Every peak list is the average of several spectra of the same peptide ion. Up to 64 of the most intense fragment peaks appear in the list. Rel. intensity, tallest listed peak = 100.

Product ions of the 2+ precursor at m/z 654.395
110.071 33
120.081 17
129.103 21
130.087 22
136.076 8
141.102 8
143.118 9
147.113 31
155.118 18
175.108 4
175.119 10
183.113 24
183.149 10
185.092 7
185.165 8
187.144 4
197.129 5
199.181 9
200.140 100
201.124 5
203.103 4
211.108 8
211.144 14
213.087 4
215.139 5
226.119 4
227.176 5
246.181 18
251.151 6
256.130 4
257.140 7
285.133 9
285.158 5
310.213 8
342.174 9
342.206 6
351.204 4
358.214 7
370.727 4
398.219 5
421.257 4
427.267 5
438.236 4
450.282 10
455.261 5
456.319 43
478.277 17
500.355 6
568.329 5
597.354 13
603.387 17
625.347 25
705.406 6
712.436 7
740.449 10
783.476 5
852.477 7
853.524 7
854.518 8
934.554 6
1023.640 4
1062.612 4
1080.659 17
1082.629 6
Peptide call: NLGGLLHFPLVK [99%]
Calculated mass: 1306.7761 Da
From protein: N-acetylmannosamine kinase (nanK, P45425)
Position in protein: 79-90
Fragment matches:
- Imm-H, 110.07
- Imm-F, 120.08
- y1-H2O, 129.10
- y1-NH3, 130.09
- y1, 147.11
- internal-PL-CO, 183.15
- internal-LL-CO, 199.18
- a2, 200.14
- b2-NH3, 211.11
- internal-PL, 211.14
- internal-LL, 227.18
- y2, 246.18
- internal-LH, 251.15
- internal-HF-CO, 257.14
- internal-HF, 285.13
- b3, 285.16
- internal-PLV, 310.21
- b4, 342.17
- internal-FPL, 358.21
- y6 2+, 370.73
- internal-LHF, 398.22
- internal-GLLH, 421.26
- y7 2+, 427.27
- b5-NH3, 438.24
- b5, 455.26
- y4, 456.32
- y5, 603.39
- b7, 705.41
- y6, 740.45
- b8, 852.48
- y7, 853.52
- y7 M+1, 854.52
- y9, 1023.64
- b10, 1062.61
- y10, 1080.66

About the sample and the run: Species of origin: Escherichia coli. Fragmentation mode: HCD.